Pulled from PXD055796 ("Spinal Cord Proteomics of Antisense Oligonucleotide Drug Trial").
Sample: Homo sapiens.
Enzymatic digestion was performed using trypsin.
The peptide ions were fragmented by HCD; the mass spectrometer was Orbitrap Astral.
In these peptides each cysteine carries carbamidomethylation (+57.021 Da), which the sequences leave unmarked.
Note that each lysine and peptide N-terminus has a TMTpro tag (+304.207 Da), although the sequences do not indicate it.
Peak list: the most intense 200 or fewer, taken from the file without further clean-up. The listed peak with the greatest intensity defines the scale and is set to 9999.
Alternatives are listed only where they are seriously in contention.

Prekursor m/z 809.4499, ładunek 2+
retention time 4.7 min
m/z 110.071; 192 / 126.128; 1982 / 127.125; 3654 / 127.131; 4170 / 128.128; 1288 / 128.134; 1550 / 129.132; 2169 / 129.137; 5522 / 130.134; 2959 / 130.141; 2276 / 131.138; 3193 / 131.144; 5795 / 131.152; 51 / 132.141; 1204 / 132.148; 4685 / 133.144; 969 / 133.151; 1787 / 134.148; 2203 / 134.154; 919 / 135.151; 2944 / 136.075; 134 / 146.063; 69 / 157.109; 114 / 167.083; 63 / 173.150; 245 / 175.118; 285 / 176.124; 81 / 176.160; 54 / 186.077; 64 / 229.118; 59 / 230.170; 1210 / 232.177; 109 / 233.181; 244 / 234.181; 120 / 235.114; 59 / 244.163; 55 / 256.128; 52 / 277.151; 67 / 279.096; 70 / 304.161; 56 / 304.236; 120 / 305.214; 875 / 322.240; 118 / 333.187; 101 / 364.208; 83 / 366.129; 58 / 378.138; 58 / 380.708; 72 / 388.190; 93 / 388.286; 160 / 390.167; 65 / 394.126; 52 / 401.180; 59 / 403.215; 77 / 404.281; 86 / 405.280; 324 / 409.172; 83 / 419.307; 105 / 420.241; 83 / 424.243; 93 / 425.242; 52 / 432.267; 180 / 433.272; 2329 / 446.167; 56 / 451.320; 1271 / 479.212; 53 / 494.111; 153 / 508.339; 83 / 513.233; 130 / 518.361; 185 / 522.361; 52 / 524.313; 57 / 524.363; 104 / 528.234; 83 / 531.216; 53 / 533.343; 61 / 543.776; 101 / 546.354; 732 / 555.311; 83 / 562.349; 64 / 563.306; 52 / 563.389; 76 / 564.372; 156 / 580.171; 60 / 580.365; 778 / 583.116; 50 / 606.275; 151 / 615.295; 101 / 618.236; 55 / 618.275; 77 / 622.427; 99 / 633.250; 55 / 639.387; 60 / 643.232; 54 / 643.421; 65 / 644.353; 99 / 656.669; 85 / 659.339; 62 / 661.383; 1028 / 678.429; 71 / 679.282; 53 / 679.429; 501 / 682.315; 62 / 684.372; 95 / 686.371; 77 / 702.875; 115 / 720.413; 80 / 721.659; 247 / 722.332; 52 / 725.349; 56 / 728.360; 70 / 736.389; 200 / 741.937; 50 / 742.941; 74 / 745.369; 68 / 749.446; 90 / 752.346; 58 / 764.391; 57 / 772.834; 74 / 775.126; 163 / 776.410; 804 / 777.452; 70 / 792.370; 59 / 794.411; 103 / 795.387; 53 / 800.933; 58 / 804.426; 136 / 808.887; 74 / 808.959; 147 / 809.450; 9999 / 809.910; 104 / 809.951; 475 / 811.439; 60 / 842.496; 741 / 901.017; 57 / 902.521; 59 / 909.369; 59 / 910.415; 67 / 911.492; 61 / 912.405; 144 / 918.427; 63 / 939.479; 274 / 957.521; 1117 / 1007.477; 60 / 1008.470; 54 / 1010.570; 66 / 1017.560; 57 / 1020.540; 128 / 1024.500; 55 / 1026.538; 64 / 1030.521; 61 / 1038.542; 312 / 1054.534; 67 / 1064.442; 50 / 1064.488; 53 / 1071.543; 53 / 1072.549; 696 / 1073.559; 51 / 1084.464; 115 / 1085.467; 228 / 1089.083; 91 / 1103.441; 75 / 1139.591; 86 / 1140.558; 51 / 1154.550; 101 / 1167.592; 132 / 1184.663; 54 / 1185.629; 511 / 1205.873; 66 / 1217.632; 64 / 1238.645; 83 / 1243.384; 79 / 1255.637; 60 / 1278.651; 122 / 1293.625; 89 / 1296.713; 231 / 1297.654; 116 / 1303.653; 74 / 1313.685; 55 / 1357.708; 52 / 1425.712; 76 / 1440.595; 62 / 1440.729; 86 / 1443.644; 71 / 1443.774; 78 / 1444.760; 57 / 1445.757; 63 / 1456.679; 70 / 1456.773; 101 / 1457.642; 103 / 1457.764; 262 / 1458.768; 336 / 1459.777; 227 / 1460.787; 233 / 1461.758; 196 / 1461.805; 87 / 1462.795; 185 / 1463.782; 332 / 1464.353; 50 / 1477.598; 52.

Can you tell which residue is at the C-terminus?
Lysine (K)

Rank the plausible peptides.
  QIN(deam)DYVEK, confident, 99%

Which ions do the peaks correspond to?
126.128 tag reporter | 127.125 tag reporter | 127.131 tag reporter | 128.128 tag reporter | 128.134 tag reporter | 129.132 tag reporter | 129.137 tag reporter | 130.134 tag reporter | 130.141 tag reporter | 131.138 tag reporter | 131.144 tag reporter | 132.141 tag reporter | 132.148 tag reporter | 133.144 tag reporter | 133.151 tag reporter | 134.148 tag reporter | 134.154 tag reporter | 135.151 tag reporter | 136.075 imm Y | 229.118 int IN(deam) | 279.096 int DY | 305.214 whole tag | 394.126 int N(deam)DY | 405.280 a1 | 433.272 b1 | 451.320 y1 | 518.361 a2 | 546.354 b2 | 562.349 y2-H2O | 580.365 y2 | 644.353 b3-NH3 | 661.383 b3 | 679.429 y3 | 776.410 b4 | 800.933 prec-NH3²⁺ | 809.450 prec²⁺ | 809.951 prec²⁺ isotope | 842.496 y4 | 939.479 b5 | 957.521 y5 | 1020.540 b6-H2O | 1038.542 b6 | 1054.534 y6-H2O | 1072.549 y6 | 1073.559 y6 isotope | 1139.591 a7 | 1167.592 b7 | 1185.629 y7

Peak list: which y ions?
y1, y2, y3, y4, y5, y6 and y7.

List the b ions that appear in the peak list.
b1, b2, b3, b4, b5, b6 and b7.

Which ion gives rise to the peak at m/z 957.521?
Ion y5 is the peak at m/z 957.521: the last 5 residues (DYVEK), charge 1+.